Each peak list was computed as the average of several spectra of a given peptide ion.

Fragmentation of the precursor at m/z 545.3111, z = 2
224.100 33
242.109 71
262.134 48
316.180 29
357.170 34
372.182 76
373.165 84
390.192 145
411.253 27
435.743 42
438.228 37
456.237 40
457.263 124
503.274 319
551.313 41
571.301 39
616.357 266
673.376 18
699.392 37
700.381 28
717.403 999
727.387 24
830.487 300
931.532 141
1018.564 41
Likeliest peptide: ASTITIIQDK (prob. 0.99)
Chemical formula: C47H84N12O17 | Share of listed intensity explained: 91% | Backbone bonds with an ion: 8 of 9
Marked peaks: 717.403 is y6 | 503.274 is y4 | 830.487 is y7 | 616.357 is y5 | 390.192 is y3 | 931.532 is y8 | 457.263 is y8-H2O++ | 373.165 is y3-NH3 | 372.182 is y3-H2O | 242.109 is b3-H2O | 262.134 is y2 | 1018.564 is y9 | 456.237 is b5-H2O | 699.392 is y6-H2O | 357.170 is internal IQD | 316.180 is internal TIT | 700.381 is y6-NH3

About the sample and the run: The sample material stems from Zea mays. Which fragmentation method? CID.